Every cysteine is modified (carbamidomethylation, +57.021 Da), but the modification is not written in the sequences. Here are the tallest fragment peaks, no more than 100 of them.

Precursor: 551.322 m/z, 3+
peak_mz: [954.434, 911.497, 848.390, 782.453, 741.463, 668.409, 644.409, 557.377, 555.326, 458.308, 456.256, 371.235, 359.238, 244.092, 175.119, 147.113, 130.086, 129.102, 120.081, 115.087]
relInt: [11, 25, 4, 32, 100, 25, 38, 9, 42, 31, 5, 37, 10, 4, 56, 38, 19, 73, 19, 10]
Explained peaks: y1 at 175.119, y3 at 359.238, y4 at 458.308, y5 at 557.377, y6 at 644.409, y7 at 741.463, y7++ at 371.235, b4 at 456.256, b5 at 555.326, b6 at 668.409, b7 at 782.453, b8 at 911.497, NE internal at 244.092
Best match: ERGIVLNEPSVVAIR
How sure: 99%
Alternatives: none in contention
Modified residues: none | Calculated mass: 1650.9417 Da | Explained intensity: 70% | Backbone bonds with an ion: 10 of 14

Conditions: The sample derives from Pseudomonas putida KT2440. Sample details: strain: PaW85 (KT2440 isogenic); material: whole cells; genotype: truA deletion; medium: M9 glucose + casamino acids; time: mid-log phase. Digestion protease: trypsin. Acquisition instrument: LTQ Orbitrap XL.